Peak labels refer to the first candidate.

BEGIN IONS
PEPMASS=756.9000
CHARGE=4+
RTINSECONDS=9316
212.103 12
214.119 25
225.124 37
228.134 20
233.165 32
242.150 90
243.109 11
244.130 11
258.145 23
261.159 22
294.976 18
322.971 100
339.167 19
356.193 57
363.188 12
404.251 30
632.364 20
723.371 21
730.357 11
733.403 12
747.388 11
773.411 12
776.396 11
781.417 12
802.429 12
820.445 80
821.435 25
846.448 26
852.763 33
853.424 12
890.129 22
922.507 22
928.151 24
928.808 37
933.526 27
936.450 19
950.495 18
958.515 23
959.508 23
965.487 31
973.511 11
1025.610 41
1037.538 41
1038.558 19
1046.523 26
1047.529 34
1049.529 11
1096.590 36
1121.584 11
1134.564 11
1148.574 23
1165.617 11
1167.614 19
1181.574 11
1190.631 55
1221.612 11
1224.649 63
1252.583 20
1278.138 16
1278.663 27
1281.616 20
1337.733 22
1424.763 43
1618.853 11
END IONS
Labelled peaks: y3 = 404.251, y5 = 632.364, y6 = 733.403, y7 = 820.445, y8 = 933.526, y9 = 1096.590, y10 = 1167.614, y11 = 1224.649, y12 = 1337.733, y13 = 1424.763, y14++ = 781.417, y15 = 1618.853, y18++ = 958.515, y24++ = 1278.138, y25+++ = 890.129, y26+++ = 928.151, b2 = 242.150, b3 = 356.193, y2-H2O = 258.145, y7-H2O = 802.429, b2-NH3 = 225.124, b3-NH3 = 339.167, b14-NH3++ = 723.371, internal NI = 228.134, internal QN = 243.109, internal DK = 244.130
Match: IQNIGEQGHMALLGHSLGAYISTLDKEK with an M+1 precursor, probability 0.85
Mods: none | Molecular formula: C132H215N37O42S | Monoisotopic mass: 3022.5546 Da | From protein: Pyridoxal-dependent decarboxylase domain-containing protein 1 (PDXDC1, Q6P996) | Protein's organism: Homo sapiens | Neutral mass: 3023.571 Da (M+1 peak) | Residues the ladder does not order: I1-Q2, G5-M10, A11-L13, L24-D25, K26-K28

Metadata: Sample from Homo sapiens. Sample details: material: colon mucosa biopsy (sigmoid); clinical group: healthy control; method: nanoLC C18, Q Exactive Plus, positive DDA, label-free. The proteins had been digested by trypsin. The fragments were produced by HCD.